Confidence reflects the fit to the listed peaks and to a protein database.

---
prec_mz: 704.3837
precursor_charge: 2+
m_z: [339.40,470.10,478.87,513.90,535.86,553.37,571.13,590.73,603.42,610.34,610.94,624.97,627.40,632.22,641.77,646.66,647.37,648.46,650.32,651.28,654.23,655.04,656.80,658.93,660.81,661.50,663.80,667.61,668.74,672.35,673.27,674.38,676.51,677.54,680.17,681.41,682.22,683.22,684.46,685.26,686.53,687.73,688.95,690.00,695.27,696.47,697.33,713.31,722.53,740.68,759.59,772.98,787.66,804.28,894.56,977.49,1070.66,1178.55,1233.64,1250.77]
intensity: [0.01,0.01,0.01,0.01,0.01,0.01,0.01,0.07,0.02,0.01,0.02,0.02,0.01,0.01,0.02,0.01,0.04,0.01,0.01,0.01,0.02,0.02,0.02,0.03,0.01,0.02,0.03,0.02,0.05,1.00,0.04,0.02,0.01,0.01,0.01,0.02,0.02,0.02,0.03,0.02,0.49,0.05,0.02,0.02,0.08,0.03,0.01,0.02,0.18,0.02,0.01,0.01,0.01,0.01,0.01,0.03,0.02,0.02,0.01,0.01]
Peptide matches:
#1 [TMT6plex]-HM[Oxidation]ASTIALYR	more likely than not
Ions assigned: b4 672.35 | b4 isotope 673.27 | prec-H2O++ 695.27 | b8 1070.66

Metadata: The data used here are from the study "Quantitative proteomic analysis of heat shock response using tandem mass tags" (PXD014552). The sample originates from Saccharomyces cerevisiae. Sample conditions: run type: fraction series; method: TMT 2-plex, multinotch SPS-MS3, Orbitrap Fusion; fraction: super-fraction 8. Fragments were measured at unit resolution, so match them within 0.5 m/z.